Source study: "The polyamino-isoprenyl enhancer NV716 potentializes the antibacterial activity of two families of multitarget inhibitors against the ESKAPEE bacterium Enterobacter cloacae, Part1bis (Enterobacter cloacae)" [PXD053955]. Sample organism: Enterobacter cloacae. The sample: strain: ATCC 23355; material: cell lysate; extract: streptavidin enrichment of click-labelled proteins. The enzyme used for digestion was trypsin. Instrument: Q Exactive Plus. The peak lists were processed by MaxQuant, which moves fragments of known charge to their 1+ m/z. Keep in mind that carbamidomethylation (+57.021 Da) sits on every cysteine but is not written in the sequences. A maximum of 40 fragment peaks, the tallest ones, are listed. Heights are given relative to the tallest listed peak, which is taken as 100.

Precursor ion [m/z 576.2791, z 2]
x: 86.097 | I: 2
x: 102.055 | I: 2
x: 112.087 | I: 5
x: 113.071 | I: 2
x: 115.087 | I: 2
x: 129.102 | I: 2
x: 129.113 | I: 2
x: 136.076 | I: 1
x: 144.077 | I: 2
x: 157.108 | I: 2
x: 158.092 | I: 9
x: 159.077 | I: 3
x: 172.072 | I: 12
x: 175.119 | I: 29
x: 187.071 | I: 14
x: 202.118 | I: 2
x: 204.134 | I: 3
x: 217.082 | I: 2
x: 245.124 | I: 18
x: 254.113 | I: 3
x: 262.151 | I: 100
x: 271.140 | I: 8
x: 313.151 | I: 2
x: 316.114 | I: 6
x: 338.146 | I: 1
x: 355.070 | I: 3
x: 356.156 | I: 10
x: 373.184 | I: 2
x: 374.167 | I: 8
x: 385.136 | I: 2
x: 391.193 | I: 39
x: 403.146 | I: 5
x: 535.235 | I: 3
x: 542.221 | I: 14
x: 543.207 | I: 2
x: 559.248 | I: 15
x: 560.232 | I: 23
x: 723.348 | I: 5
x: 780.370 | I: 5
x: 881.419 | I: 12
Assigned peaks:
204.134  y2
723.348  y6
780.370  y7
881.419  y8
172.072  b2
271.140  b3
129.102  y1-H2O
254.113  b3-NH3
144.077  a2
136.076  Imm-Y
Peptide matches:
* NGVTGPCYVGK [high]
Error: -0.4 ppm
Matched intensity: 14%
Measured neutral mass: 1150.544 Da
Order not shown by the fragments: N1-G2, P6-V9, G10-K11